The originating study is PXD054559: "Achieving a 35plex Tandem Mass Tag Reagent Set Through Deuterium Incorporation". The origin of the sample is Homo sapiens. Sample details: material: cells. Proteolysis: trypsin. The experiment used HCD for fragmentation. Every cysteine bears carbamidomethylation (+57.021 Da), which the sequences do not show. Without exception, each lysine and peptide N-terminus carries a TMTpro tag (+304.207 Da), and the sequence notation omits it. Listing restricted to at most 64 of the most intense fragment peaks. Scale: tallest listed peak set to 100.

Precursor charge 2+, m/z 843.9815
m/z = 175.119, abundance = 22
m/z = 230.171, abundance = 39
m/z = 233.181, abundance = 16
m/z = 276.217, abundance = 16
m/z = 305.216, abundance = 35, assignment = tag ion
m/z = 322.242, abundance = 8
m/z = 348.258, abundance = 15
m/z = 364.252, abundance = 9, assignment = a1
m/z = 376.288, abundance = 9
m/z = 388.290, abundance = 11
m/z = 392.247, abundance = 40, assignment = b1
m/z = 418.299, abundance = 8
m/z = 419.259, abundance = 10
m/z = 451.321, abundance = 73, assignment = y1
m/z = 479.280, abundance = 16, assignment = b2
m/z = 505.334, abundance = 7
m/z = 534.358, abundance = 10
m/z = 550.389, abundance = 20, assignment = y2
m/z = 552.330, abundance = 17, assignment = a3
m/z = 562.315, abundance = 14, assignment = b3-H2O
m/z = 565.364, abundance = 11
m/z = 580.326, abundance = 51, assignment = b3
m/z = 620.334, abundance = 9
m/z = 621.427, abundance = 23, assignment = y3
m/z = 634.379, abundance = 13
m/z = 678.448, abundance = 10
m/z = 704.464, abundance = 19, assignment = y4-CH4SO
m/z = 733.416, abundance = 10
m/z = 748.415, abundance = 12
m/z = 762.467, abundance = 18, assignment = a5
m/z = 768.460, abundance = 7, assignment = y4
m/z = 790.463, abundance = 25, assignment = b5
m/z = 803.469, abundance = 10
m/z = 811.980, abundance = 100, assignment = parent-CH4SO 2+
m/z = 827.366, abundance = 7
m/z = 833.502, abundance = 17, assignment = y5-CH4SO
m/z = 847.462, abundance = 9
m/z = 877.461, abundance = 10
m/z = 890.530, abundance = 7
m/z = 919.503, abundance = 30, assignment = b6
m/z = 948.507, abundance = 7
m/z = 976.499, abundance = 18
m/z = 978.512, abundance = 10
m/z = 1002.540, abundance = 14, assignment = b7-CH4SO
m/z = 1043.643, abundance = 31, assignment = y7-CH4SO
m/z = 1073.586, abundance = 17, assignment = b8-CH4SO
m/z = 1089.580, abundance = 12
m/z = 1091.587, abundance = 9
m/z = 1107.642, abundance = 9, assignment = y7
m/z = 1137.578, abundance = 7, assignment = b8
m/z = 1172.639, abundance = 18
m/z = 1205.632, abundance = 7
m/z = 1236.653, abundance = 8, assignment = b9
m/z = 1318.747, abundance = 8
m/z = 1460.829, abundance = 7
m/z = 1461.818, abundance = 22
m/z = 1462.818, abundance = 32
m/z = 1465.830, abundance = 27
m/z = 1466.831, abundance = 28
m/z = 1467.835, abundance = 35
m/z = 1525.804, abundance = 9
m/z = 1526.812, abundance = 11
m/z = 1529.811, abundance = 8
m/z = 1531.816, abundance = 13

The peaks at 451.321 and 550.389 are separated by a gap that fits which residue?
The gap amounts to 99.068; the matching residue is valine (V) at residue mass 99.068.

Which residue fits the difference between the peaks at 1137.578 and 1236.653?
Delta = 99.075; match: valine (V) (residue mass 99.068).

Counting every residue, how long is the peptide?
Peptide length = 10 residues.

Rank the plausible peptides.
1. SSTPIEM[Oxidation]AVK, secure

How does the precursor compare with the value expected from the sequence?
With a calculated m/z of 843.9832, the error comes to -2.0 ppm.

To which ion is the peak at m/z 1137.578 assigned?
That's b8 at m/z 1137.578, in other words the first 8 residues (SSTPIEMA), charge 1+.

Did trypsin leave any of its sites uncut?
None present.